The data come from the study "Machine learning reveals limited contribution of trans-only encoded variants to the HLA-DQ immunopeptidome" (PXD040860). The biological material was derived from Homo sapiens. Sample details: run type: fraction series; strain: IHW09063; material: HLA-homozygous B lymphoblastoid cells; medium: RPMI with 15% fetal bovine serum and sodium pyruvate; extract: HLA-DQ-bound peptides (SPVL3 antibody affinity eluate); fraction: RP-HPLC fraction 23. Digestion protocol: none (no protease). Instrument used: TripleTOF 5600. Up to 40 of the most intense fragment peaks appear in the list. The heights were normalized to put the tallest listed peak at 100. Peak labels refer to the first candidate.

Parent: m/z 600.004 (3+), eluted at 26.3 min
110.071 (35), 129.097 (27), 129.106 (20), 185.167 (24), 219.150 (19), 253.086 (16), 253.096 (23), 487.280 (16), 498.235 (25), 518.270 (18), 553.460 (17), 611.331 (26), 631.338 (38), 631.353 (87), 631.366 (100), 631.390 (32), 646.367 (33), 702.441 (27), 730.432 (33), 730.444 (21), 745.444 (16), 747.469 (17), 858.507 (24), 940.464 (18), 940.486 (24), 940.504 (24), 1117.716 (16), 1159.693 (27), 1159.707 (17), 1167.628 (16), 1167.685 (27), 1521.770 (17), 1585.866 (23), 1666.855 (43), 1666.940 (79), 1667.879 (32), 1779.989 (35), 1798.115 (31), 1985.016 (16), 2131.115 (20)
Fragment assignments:
498.235,y4
611.331,y5 +L
940.464,y8 +DTI
1167.628,y10 +VK
1585.866,y13 +FRD
631.353,b5
730.432,b6 +V
858.507,b7 +K
487.280,b8++ +D
1666.855,b14
1667.879,y14-NH3
185.167,a2
518.270,int(VFRD)
110.071,H immonium
Interpretation: LVFRDVKDTILHDNL
Probability correct: 99%
Modified residues: none | Intensity explained: 36% | Bond coverage: 8 of 14 | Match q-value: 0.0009 | Neutral mass: 1796.990 Da | Order not shown by the fragments: L1-V2, F3-D5, T9-I10, H12-N14